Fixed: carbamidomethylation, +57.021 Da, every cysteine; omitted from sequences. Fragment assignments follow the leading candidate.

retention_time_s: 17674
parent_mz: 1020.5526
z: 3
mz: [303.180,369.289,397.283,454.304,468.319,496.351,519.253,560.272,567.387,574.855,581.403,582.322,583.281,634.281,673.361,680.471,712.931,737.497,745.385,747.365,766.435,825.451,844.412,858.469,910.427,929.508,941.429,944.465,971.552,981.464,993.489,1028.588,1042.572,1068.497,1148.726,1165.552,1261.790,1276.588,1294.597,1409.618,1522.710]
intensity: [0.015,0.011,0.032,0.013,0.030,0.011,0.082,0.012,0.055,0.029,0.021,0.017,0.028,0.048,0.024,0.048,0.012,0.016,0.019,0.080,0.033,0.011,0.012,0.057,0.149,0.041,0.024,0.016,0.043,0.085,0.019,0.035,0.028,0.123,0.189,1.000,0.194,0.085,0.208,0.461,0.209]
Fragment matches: 303.180: y2+ | 519.253: y4+ | 634.281: y5+ | 747.365: y6+ | 910.427: y7+ | 981.464: y8+ | 1068.497: y9+ | 1165.552: y10+ | 583.281: y10++ | 1294.597: y11+ | 1409.618: y12+ | 1522.710: y13+ | 397.283: b4+ | 496.351: b5+ | 567.387: b6+ | 680.471: b7+ | 737.497: b8+ | 574.855: b12++ | 1261.790: b13+ | 712.931: b14++ | 1276.588: y11-H2O+ | 369.289: a4+ | 560.272: int(PADIY) | 673.361: int(PADIYL)
Potential peptides:
#1 VALIVALGKPADIYLIDEPSAYLDSEQR, firm
Modifications: none; Elemental formula: C139H223N33O44; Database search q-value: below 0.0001; Protein match: ABC transporter, putative (BN1205_037500, B9Q0D3); Residues: 483-510; Species: Toxoplasma gondii; Measured neutral mass: 3058.636 Da

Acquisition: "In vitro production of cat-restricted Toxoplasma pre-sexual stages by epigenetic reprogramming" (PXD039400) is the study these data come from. Species listed for the study: Homo sapiens and Toxoplasma gondii RH. The sample: strain: RH AP2XII-1 mAID / AP2XI-2 mAID; material: infected human foreskin fibroblast cells; genotype: AP2XII-1 and AP2XI-2 conditional double knockdown (auxin-inducible degron); treatment: indole-3-acetic acid (AP2 depletion); time: 48 h; medium: DMEM with 10% fetal bovine serum. Protease for the digest: trypsin. What were the spectra measured on? Q Exactive HF.